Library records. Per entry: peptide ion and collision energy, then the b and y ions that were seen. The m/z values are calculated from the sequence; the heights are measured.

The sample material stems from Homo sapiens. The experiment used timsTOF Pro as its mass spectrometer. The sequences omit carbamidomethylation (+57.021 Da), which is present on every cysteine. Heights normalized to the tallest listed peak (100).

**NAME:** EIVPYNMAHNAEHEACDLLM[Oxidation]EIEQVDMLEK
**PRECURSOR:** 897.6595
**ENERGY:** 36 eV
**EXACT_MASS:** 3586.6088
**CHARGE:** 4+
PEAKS
243.134 [47] b2
276.155 [62] y2
342.202 [56] b3
496.242 [30] y8^2
520.280 [45] y4
602.318 [92] b5
635.307 [59] y5
690.823 [69] y11^2
716.361 [10] b6
734.375 [49] y6
747.365 [62] y12^2
862.434 [32] y7
991.412 [30] b17^2
991.477 [100] y8
1047.954 [45] b18^2
1055.498 [37] b9
1104.496 [48] b19^2
1104.561 [30] y9
1169.541 [45] b10
1178.014 [48] b20^2
1233.603 [24] y10
1242.535 [47] b21^2
1380.639 [16] y11
1506.679 [4] b13

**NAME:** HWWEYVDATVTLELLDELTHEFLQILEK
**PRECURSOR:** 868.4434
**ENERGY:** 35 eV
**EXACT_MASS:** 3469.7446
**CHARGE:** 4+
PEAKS
324.146 [66] b2
389.239 [40] y3
451.203 [73] b6^2
502.324 [64] y4
508.717 [73] b7^2
510.225 [13] b3
544.235 [72] b8^2
594.759 [88] b9^2
630.382 [61] y5
639.267 [61] b4
694.817 [48] b11^2
743.466 [49] y6
802.331 [34] b5
807.922 [67] y13^2
815.880 [70] b13^2
864.464 [35] y14^2
872.422 [37] b14^2
890.535 [29] y7
901.399 [67] b6
921.006 [67] y15^2
928.965 [42] b15^2
985.528 [70] y16^2
986.478 [100] b16^2
1016.426 [27] b7
1019.577 [24] y8
1042.070 [41] y17^2
1087.463 [5] b8
1092.594 [45] y18^2
1142.128 [37] y19^2
1156.636 [15] y9
1188.511 [23] b9
1287.579 [25] b10

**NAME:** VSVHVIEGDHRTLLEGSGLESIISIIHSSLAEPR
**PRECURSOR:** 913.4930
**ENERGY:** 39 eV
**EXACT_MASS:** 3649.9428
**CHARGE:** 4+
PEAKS
272.172 [80] y2
423.235 [78] b4
448.733 [86] y8^2
472.251 [54] y4
505.275 [32] y9^2
522.303 [45] b5
585.336 [37] y5
605.333 [46] y11^2
635.388 [41] b6
661.875 [69] y12^2
672.367 [65] y6
718.417 [46] y13^2
759.400 [63] y7
761.933 [100] y14^2
764.430 [49] b7
778.931 [73] b14^2
896.458 [59] y8
911.507 [65] y17^2
915.479 [16] b17^2
936.479 [34] b9
1009.543 [28] y9
1108.569 [33] b21^2
1209.659 [21] y11
1221.653 [41] b23^2
1321.711 [50] b25^2
1322.743 [34] y12
1435.827 [28] y13

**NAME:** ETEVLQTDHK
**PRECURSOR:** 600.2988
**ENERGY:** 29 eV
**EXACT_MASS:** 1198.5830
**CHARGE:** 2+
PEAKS
399.199 [71] y3
500.246 [100] y4
628.305 [96] y5
741.389 [31] y6
969.500 [49] y8

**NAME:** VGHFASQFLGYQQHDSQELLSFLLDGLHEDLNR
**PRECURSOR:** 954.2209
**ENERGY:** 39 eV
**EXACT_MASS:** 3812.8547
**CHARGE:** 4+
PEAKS
294.156 [73] b3
300.150 [91] b6^2
392.191 [63] y6^2
402.246 [21] y3
441.224 [88] b4
494.256 [71] b9^2
512.262 [43] b5
599.294 [100] b6
646.315 [75] y5
727.352 [69] b7
783.374 [56] y6
874.421 [39] b8
965.945 [69] b17^2
1044.526 [36] b10
1068.507 [68] y9
1176.085 [57] y20^2
1181.591 [43] y10
1260.601 [51] b22^2

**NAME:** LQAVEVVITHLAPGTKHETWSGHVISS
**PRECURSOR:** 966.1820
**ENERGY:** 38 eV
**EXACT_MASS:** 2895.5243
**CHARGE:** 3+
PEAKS
306.166 [68] y3
313.187 [10] b3
405.234 [77] y4
412.255 [62] b4
541.298 [70] b5
542.293 [74] y5
640.366 [19] b6
1023.014 [77] y19^2
1079.556 [41] y20^2
1239.575 [76] y11
1243.145 [100] y23^2

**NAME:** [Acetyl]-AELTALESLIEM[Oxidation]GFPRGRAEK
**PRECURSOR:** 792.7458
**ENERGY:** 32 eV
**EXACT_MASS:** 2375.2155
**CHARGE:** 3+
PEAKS
356.182 [55] b3
528.266 [51] b5
641.350 [25] b6
647.322 [70] y11^2
803.922 [52] y14^2
868.443 [49] y15^2
924.985 [95] y16^2
960.504 [50] y17^2
1011.028 [100] y18^2

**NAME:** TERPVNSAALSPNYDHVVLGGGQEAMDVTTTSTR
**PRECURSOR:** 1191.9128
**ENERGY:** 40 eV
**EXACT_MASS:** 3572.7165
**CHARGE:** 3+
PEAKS
666.342 [42] y6
855.432 [100] b8
876.919 [39] b16^2
880.437 [32] y8
926.453 [45] b17^2
1039.553 [15] b10

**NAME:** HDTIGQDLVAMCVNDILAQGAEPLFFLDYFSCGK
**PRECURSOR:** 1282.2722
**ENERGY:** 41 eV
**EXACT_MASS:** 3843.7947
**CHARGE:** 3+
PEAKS
364.165 [77] y3
451.197 [86] y4
524.246 [59] b5
652.305 [90] b6
747.360 [85] y12^2
761.329 [17] y6
811.882 [70] y13^2
835.369 [50] b15^2
875.911 [92] y15^2
876.356 [50] y7
880.416 [89] b8
939.940 [79] y16^2
948.453 [65] b17^2
975.459 [71] y17^2
979.484 [74] b9
983.972 [63] b18^2
1048.001 [89] b19^2
1050.521 [91] b10
1076.512 [58] b20^2
1112.030 [66] b21^2
1146.056 [54] y20^2
1176.552 [8] b22^2
1181.562 [51] b11
1281.620 [71] b24^2
1283.577 [100] y10
1433.666 [95] y25^2
1485.230 [67] b27^2
1493.713 [59] y12
1669.731 [50] b15